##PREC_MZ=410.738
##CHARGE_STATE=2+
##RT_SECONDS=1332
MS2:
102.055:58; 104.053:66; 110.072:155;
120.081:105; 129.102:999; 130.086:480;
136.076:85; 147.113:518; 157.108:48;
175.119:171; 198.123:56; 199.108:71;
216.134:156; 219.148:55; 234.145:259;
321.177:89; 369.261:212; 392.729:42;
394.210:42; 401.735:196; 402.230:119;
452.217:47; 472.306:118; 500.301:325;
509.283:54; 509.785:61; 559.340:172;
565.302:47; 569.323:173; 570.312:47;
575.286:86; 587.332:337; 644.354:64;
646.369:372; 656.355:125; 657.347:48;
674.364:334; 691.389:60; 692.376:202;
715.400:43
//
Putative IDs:
#1 RVLMSSK (0.99)
Modified residues: none | Matched intensity: 78% | Bond coverage: 5 of 6 | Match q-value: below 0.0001 | Source protein: Glutamate receptor ionotropic, NMDA 1 (Grin1, P35438) | Protein's organism: Mus musculus | Order taken from the database: R1-V2
Ion assignments:
* 104.053 = imm(M)
* 129.102 = y1-H2O+
* 130.086 = y1-NH3+
* 147.113 = y1+
* 216.134 = y2-H2O+
* 234.145 = y2+
* 321.177 = y3+
* 369.261 = b3+
* 401.735 = precursor-H2O++
* 402.230 = precursor-NH3++
* 452.217 = y4+
* 472.306 = a4+
* 500.301 = b4+
* 559.340 = a5+
* 565.302 = y5+
* 569.323 = b5-H2O+
* 570.312 = b5-NH3+
* 587.332 = b5+
* 646.369 = a6+
* 656.355 = b6-H2O+
* 674.364 = b6+

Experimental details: Taxon: Mus musculus. Label-free quantitative proteomics of integral membrane fractions from brain and other organs of adult wild-type mice, used to compare the abundance of calcium transport systems (PMCA, NCX, SERCA) across tissues. There is one run per tissue. Recorded for this sample: genotype: wild type; material: forebrain; extract: integral membrane fraction (carbonate-extracted); time: adult. Digest: trypsin.